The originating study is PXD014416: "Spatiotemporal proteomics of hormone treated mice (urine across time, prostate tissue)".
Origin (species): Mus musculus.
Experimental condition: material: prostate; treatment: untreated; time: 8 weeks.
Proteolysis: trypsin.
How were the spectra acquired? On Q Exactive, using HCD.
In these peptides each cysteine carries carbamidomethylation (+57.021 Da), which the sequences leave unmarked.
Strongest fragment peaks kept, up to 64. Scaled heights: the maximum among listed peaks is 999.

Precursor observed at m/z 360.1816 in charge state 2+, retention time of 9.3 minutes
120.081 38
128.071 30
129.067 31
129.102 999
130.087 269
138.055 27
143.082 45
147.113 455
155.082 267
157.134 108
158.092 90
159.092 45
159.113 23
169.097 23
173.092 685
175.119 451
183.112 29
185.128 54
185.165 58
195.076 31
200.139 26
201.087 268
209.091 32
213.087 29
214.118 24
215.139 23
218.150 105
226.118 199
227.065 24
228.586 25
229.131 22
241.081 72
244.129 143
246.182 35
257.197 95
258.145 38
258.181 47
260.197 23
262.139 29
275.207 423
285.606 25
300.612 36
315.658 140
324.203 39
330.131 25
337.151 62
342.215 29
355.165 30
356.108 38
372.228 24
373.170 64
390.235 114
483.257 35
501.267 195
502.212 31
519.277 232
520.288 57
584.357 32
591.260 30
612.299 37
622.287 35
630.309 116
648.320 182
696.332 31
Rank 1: AEEATAK, 50% / EAEATAK, 25%
These differ by one swap of neighbours.
Explained peaks (first sequence): y1-H2O = 129.102; y1-NH3 = 130.087; y1 = 147.113; a2 = 173.092; y2-H2O = 200.139; b2 = 201.087; y2 = 218.150; internal ATA-H2O = 226.118; internal ATA = 244.129; y6-H2O^2 = 315.658; b3 = 330.131; y4-H2O = 372.228; internal EATA = 373.170; y4 = 390.235; y5-H2O = 501.267; b5 = 502.212; y5 = 519.277; y6-H2O = 630.309; y6 = 648.320